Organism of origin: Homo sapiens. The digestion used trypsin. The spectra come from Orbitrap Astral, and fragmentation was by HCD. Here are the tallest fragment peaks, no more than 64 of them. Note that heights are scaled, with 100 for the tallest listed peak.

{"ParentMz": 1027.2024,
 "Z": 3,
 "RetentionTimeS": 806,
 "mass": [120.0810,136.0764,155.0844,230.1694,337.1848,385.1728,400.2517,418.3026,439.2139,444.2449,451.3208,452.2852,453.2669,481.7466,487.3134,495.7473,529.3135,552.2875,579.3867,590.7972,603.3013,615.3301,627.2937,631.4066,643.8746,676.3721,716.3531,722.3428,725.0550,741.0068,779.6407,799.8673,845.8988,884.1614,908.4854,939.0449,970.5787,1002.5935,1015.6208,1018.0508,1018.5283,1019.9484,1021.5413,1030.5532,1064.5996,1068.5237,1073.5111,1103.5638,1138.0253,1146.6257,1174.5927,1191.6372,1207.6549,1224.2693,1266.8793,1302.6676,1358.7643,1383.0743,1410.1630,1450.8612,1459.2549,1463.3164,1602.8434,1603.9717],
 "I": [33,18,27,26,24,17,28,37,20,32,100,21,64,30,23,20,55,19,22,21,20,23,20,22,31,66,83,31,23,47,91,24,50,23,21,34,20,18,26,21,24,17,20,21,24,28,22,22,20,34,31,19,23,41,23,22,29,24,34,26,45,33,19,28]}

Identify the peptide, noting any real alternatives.
[TMTpro]-SHFPGC[Carbamidomethyl]LAQEMQQQAQELLQK[TMTpro]
Reliability: 0.99

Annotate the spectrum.
120.0810 (imm(F)), 451.3208 (y1), 495.7473 (b6²⁺), 529.3135 (b2), 552.2875 (b7²⁺), 579.3867 (y2), 627.2937 (int PGC[Carbamidomethyl]LAQ), 676.3721 (b3), 716.3531 (b10²⁺), 845.8988 (b12²⁺), 1021.5413 (precursor-NH3³⁺), 1073.5111 (b16²⁺), 1103.5638 (b7), 1138.0253 (b17²⁺), 1174.5927 (b8), 1302.6676 (b9)

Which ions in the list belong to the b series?
b2, b3, b6, b7, b8, b9, b10, b12, b16 and b17.

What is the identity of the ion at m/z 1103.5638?
The peak at m/z 1103.5638 belongs to b7, i.e. the first 7 residues (SHFPGCL), charge 1+.

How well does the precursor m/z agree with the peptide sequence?
The calculated m/z is 1027.2031, so the error is -0.7 ppm.